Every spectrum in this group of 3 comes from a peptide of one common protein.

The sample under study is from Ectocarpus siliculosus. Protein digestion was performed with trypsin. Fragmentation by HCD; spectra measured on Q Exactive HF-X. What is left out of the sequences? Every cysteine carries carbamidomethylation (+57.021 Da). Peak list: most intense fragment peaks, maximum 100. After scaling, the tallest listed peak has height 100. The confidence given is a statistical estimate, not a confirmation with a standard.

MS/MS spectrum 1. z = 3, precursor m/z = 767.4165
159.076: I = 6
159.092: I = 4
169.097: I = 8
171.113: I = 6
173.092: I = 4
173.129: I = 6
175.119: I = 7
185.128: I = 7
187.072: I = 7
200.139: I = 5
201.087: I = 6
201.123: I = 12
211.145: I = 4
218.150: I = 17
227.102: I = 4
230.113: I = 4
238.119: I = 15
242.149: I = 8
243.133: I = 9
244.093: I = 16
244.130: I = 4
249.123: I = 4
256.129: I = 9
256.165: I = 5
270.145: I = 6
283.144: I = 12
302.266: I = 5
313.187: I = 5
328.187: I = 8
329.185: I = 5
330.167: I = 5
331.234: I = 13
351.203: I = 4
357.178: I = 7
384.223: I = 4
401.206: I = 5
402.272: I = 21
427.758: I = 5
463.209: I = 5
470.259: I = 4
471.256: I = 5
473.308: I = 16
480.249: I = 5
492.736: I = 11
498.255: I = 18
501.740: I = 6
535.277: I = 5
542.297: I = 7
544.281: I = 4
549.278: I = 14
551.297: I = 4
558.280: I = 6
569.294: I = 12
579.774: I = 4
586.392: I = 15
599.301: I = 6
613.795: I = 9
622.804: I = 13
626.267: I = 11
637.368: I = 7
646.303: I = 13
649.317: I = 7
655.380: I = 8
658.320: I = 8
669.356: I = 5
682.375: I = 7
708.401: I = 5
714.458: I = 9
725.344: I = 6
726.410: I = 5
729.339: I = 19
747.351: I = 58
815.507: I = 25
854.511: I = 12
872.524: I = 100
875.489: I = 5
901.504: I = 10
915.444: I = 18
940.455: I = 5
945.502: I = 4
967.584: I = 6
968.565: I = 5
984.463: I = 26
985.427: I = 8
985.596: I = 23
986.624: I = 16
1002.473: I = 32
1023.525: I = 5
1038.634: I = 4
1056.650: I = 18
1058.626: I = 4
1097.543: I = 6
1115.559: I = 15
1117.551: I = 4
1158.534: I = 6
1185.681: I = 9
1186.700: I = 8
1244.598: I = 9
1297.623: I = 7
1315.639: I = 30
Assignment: KDDSSLTPASLEAIGTQLAALAK
Posterior probability: 99%
Peak labels:
| m/z | ion |
|---|---|
| 218.150 | y2 |
| 331.234 | y3 |
| 402.272 | y4 |
| 473.308 | y5 |
| 586.392 | y6 |
| 714.458 | y7 |
| 815.507 | y8 |
| 872.524 | y9 |
| 985.596 | y10 |
| 1056.650 | y11 |
| 1185.681 | y12 |
| 244.130 | b2 |
| 646.303 | b6 |
| 747.351 | b7 |
| 915.444 | b9 |
| 1002.473 | b10 |
| 501.740 | b10++ |
| 1115.559 | b11 |
| 558.280 | b11++ |
| 1244.598 | b12 |
| 622.804 | b12++ |
| 1315.639 | b13 |
| 658.320 | b13++ |
| 200.139 | y2-H2O |
| 201.123 | y2-NH3 |
| 854.511 | y9-H2O |
| 427.758 | y9-H2O++ |
| 967.584 | y10-H2O |
| 1038.634 | y11-H2O |
| 227.102 | b2-NH3 |
| 729.339 | b7-H2O |
| 984.463 | b10-H2O |
| 492.736 | b10-H2O++ |
| 1097.543 | b11-H2O |
| 549.278 | b11-H2O++ |
| 613.795 | b12-H2O++ |
| 1297.623 | b13-H2O |
| 649.317 | b13-H2O++ |
| 159.076 | internal AS |
| 169.097 | internal PA |
| 171.113 | internal IG |
| 173.092 | internal EA-CO |
| 185.128 | internal AI |
| 201.087 | internal EA |
| 230.113 | internal TQ |
| 238.119 | internal PAS-H2O |
| 242.149 | internal QL |
| 243.133 | internal LE |
| 256.129 | internal PAS |
| 256.165 | internal LAA |
| 270.145 | internal TPA |
| 313.187 | internal QLA |
| 330.167 | internal SLE |
| 357.178 | internal TPAS |
| 384.223 | internal QLAA |
| 401.206 | internal ASLE |
| 498.255 | internal PASLE |
| 569.294 | internal PASLEA |

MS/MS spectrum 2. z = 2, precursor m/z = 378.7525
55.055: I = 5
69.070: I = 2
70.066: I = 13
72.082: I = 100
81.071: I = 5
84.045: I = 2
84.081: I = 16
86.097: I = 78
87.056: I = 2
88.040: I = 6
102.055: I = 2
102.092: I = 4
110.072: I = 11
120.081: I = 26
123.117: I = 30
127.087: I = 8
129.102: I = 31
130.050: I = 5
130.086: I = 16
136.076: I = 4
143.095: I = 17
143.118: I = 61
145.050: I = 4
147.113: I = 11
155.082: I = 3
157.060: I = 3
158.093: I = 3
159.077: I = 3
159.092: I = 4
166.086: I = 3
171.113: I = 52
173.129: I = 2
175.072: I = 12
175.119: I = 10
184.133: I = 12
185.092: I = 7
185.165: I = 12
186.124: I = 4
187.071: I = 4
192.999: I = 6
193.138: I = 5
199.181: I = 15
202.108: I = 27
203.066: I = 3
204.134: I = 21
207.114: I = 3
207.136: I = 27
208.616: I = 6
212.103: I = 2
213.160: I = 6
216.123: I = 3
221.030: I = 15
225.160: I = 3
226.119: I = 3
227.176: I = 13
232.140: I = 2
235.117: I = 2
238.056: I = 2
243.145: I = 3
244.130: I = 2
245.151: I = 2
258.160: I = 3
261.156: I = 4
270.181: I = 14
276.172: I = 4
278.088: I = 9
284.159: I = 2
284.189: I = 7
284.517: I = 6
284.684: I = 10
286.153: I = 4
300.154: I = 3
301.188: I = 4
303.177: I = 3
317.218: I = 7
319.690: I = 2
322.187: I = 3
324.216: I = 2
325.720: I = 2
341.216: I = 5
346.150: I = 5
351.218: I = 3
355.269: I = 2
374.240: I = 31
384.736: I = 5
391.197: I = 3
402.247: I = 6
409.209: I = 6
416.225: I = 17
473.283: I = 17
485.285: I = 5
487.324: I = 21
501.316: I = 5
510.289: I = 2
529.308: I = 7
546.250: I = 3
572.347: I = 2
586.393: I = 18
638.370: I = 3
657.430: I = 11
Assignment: VAVIGLGK
Posterior probability: 99%
Peak labels:
| m/z | ion |
|---|---|
| 147.113 | y1 |
| 204.134 | y2 |
| 317.218 | y3 |
| 374.240 | y4 |
| 487.324 | y5 |
| 586.393 | y6 |
| 657.430 | y7 |
| 171.113 | b2 |
| 270.181 | b3 |
| 129.102 | y1-H2O |
| 130.086 | y1-NH3 |
| 186.124 | y2-H2O |
| 143.118 | a2 |
| 185.165 | internal VI-CO |
| 213.160 | internal VI |
| 341.216 | internal AVIG |
| 72.082 | imm V |
| 84.081 | imm K-NH3 |
| 86.097 | imm L/I |

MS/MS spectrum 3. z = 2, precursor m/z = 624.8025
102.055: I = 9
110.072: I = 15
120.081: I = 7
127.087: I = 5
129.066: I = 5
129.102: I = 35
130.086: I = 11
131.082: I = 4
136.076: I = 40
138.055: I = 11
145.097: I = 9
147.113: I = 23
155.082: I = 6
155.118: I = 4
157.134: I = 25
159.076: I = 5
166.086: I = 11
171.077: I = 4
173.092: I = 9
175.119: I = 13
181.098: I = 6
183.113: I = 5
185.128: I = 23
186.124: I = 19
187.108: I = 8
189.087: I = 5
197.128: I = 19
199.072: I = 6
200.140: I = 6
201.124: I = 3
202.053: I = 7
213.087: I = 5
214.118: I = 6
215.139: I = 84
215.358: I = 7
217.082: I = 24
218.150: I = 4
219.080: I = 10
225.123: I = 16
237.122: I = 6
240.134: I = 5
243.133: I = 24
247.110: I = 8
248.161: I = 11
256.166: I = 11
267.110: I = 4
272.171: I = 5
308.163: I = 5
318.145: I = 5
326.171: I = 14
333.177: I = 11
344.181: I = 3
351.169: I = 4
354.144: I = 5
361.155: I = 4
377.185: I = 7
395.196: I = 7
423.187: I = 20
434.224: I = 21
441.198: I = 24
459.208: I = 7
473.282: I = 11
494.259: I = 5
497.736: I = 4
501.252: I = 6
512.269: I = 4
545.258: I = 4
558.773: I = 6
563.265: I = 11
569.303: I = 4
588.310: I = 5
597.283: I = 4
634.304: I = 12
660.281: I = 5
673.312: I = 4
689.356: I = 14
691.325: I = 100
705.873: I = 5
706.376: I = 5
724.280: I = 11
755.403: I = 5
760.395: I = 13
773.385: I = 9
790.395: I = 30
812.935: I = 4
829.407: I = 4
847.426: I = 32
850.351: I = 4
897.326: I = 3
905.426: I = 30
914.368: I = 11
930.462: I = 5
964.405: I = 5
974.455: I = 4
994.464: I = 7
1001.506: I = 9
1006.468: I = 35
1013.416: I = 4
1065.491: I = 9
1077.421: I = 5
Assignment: ELTDVGAETGEK
Posterior probability: 99%
Peak labels:
| m/z | ion |
|---|---|
| 147.113 | y1 |
| 333.177 | y3 |
| 434.224 | y4 |
| 563.265 | y5 |
| 634.304 | y6 |
| 691.325 | y7 |
| 790.395 | y8 |
| 905.426 | y9 |
| 1006.468 | y10 |
| 243.133 | b2 |
| 344.181 | b3 |
| 459.208 | b4 |
| 129.102 | y1-H2O |
| 130.086 | y1-NH3 |
| 545.258 | y5-H2O |
| 673.312 | y7-H2O |
| 225.123 | b2-H2O |
| 326.171 | b3-H2O |
| 441.198 | b4-H2O |
| 597.283 | b6-H2O |
| 102.055 | a1 |
| 215.139 | a2 |
| 129.066 | internal GA |
| 131.082 | internal TG-CO |
| 159.076 | internal TG |
| 189.087 | internal TD-CO |
| 199.072 | internal TD-H2O |
| 217.082 | internal TD |
Probably co-isolated: AIAM[Oxidation]SATDGLQR [z=2] - y1 175.119, b2 185.128, b3 256.166, y4 473.282, y5 588.310, y6 689.356, y7 760.395, y8 847.426, y9 994.464

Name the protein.
Leucyl aminopeptidase (Esi_0355_0015, D7FZ52).

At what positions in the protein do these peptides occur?
VAVIGLGK (107-114), KDDSSLTPASLEAIGTQLAALAK (115-137), ELTDVGAETGEK (431-442).

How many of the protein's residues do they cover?
43 of 523 residues, which is 8%.